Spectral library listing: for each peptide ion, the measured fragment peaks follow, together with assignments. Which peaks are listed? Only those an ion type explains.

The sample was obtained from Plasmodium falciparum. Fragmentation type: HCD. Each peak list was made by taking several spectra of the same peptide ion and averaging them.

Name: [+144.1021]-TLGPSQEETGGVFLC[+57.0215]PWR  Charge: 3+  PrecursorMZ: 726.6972
129.102	18	int GV-CO
133.043	12	Imm-C(cam)
145.108	24	intact tag
157.097	6	int GV
158.092	7	y1-NH3
159.077	10	int TG
159.092	15	Imm-W
167.082	8	int PS-H2O
175.119	50	y1
185.092	7	int PS
198.088	7	int SQ-H2O
213.088	15	int ET-H2O
214.119	8	int GGV
216.098	21	int SQ
218.162	8	a1
219.150	5	int VF-CO
231.098	8	int ET
233.165	17	int FL-CO
240.098	6	int QE-H2O
241.082	22	int EE-H2O
246.157	18	b1
247.145	6	int VF
256.145	9	int PW-CO
258.109	9	int QE
259.093	12	int EE
261.160	8	int FL
274.122	5	int LC[+57.0215]
284.140	13	int PW
304.166	5	int GVF
327.130	4	int SQE-H2O
344.172	9	y2-NH3
345.141	5	int SQE
359.242	23	b2
361.198	5	y2
388.269	7	a3
416.264	63	b3
421.191	4	int FLC[+57.0215]
441.225	37	y3-NH3
444.172	6	int C[+57.0215]PW
458.252	73	y3
572.354	7	a5
582.339	30	b5-H2O
600.349	29	b5
601.254	11	y4-NH3
700.413	6	a6
710.398	19	b6-H2O
728.407	38	b6
731.368	56	y5
857.452	38	b7
878.436	100	y6
977.505	13	y7
986.495	19	b8
1034.527	25	y8
1091.549	35	y9
1144.561	5	b10
1183.574	6	b11-H2O
1192.596	20	y10
1201.585	29	b11
1300.655	8	b12
1321.636	5	y11
Confidence: very high

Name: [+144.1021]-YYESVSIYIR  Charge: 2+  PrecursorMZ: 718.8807
136.076	100	Imm-Y
145.109	86	intact tag
175.118	74	y1
271.175	22	y2-NH3
288.203	88	y2
600.279	53	b3
651.383	27	y5
687.308	16	b4
750.448	15	y6
837.482	60	y7
855.397	16	b6-H2O
966.525	45	y8
1129.592	31	y9
Confidence: very high

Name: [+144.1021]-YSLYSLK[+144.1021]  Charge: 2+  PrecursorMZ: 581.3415
136.076	15	Imm-Y
145.109	45	intact tag
280.178	10	a1
291.215	100	y1
308.173	16	b1
377.195	5	b2-H2O
395.205	17	b2
404.299	46	y2
473.321	4	y3-H2O
480.294	19	a3
490.279	13	b3-H2O
491.331	68	y3
572.337	13	p-H2O++
636.385	5	y4-H2O
643.358	8	a4
654.395	58	y4
671.353	12	b4
740.374	9	b5-H2O
758.385	6	b5
767.479	18	y5
836.501	3	y6-H2O
854.513	45	y6
Confidence: very high

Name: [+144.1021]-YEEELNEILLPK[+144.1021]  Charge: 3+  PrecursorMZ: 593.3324
102.055	8	Imm-E
136.076	6	Imm-Y
145.108	8	intact tag
183.150	4	int LP-CO
194.638	6	y2++
199.182	6	int IL-CO
211.145	3	int LP
215.140	2	int EL-CO
216.099	1	int NE-CO
226.083	6	int NE-H2O
227.177	4	int IL
228.135	5	int LN
243.135	1	int EL
244.094	8	int NE
291.216	36	y1
308.175	3	b1
357.179	2	int ELN
370.258	3	y2-H2O
388.269	100	y2
437.218	4	b2
483.343	2	y3-H2O
501.354	12	y3
566.261	9	b3
614.439	7	y4
667.309	2	a4
677.293	2	b4-H2O
695.304	29	b4
727.525	1	y5
780.393	2	a5
790.375	2	b5-H2O
808.388	17	b5
894.439	2	a6
922.432	14	b6
1023.482	2	a7
1034.452	2	b7-NH3
1051.475	23	b7
1164.561	3	b8
Confidence: very high